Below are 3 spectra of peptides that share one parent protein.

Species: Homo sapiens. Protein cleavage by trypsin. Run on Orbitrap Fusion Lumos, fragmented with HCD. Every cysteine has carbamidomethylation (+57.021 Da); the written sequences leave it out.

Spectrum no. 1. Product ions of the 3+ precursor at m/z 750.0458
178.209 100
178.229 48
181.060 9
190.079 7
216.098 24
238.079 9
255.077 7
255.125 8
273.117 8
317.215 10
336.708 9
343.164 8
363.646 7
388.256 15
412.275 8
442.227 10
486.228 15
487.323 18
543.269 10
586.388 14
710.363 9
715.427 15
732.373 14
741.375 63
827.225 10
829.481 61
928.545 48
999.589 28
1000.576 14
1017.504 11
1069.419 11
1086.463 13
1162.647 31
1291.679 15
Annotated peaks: {"y3 +GIK": 317.22, "y4 +A": 388.26, "y5 +V": 487.32, "y6 +V": 586.39, "y7 +E": 715.43, "y8 +N": 829.48, "y9 +V": 928.55, "y10 +A": 999.59, "y11 +Y": 1162.65, "y12 +E": 1291.68, "b2 +SQ": 216.10, "b3 +G": 273.12, "b5 +NV": 486.23, "b9": 1086.46, "VNEV internal": 442.23}
Peptide: SQGNVDNK[+114.0429]EYAVNEVVAGIK (almost certain, 99%)

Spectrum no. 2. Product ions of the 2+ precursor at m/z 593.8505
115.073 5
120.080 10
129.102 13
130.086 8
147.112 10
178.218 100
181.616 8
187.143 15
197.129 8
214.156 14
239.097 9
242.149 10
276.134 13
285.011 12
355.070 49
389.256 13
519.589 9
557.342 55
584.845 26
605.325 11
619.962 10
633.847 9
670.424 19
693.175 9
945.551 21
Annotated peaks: {"y1 +K": 147.11, "y2 +K[+114.0429]": 389.26, "y4 +PA": 557.34, "y5 +L": 670.42, "y7 +FQ": 945.55, "b2 +QL": 242.15, "y1-H2O": 129.10, "y1-NH3": 130.09, "a2": 214.16, "p-H2O++": 584.85, "immonium F": 120.08}
Peptide: QLFQLPAK[+114.0429]K (almost certain, 99%)

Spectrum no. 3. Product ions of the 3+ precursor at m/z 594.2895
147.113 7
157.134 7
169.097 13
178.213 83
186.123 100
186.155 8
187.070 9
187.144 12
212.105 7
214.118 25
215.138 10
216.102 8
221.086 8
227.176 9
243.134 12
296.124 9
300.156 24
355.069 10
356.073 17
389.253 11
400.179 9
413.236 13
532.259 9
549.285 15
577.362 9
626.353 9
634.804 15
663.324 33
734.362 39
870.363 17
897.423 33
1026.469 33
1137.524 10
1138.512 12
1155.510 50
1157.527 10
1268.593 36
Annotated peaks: {"y1 +K": 147.11, "y2 +K[+114.0429]": 389.25, "y3 +C": 549.29, "y4 +N": 663.32, "y5 +A": 734.36, "y6 +Y": 897.42, "y7 +E": 1026.47, "y8 +E": 1155.51, "y9 +L": 1268.59, "y9++": 634.80, "b2 +NV": 214.12, "b4 +DA": 400.18, "b6 +IL": 626.35, "y3-NH3": 532.26, "a2": 186.12, "DA internal": 187.07, "LE-CO internal": 215.14, "IL internal": 227.18, "LE internal": 243.13, "DAI internal": 300.16, "DAIL internal": 413.24}
Peptide: NVDAILEEYANCK[+114.0429]K (almost certain, 98%)

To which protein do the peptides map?
Mortality factor 4-like protein 2 (MORF4L2, Q15014).

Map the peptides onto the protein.
QLFQLPAKK (145-153), NVDAILEEYANCKK (154-167), SQGNVDNKEYAVNEVVAGIK (168-187).

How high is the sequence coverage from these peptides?
The coverage comes to 43 of 288 residues, or 15%.